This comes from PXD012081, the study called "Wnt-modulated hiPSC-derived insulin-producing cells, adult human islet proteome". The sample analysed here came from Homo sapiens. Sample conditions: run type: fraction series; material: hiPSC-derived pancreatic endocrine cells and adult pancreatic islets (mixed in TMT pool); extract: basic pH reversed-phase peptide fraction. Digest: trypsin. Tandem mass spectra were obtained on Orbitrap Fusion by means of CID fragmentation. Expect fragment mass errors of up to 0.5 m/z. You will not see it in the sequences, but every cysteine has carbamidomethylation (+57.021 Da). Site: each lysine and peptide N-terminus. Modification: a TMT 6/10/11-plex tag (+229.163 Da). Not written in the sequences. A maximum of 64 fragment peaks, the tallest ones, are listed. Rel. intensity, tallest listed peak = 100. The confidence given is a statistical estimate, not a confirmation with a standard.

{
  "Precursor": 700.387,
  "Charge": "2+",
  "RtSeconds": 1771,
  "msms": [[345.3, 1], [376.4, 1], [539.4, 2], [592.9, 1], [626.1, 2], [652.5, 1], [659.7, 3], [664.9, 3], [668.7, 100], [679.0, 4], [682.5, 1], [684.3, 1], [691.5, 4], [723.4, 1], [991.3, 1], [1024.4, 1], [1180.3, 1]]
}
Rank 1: DGM[Oxidation]QALYK [highly likely]
Chemical formula: C56[13C]8H104N12[15N]2O18S; Theoretical neutral mass: 1398.7583 Da; Matched intensity: 8%; Protein: Hephaestin (HEPH, Q9BQS7); Protein positions: 355-362; Taxon: Homo sapiens; Neutral mass: 1398.759 Da
Ions assigned:
ion	m/z
b1	345.3
y1	376.4
y2	539.4
y3	652.5
precursor-18^2	691.5